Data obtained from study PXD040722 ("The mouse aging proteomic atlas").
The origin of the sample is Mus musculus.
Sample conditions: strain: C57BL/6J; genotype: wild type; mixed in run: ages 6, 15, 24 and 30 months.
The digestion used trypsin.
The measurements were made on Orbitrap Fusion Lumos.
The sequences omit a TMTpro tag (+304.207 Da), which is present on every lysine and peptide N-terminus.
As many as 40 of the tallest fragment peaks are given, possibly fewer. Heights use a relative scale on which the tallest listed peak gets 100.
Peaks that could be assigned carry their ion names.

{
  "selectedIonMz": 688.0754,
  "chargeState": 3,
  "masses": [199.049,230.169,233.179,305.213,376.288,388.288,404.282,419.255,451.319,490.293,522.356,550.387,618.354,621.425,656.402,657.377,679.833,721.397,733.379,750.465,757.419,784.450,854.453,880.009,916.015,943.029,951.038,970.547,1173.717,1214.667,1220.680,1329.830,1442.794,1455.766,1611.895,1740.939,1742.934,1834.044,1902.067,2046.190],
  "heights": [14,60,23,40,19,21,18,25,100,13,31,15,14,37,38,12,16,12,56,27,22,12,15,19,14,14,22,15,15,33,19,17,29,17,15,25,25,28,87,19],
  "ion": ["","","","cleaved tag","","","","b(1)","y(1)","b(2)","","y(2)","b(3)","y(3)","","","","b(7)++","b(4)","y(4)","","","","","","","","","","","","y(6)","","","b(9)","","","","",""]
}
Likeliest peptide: NAQDFKEAVK
How sure: firm, 99%
Modifications: only the fixed ones; Monoisotopic mass: 2061.2040 Da; Precursor mass error: +0.2 ppm; Explained intensity: 35%; Precursor neutral mass: 2061.204 Da; Order taken from the database: F5-K6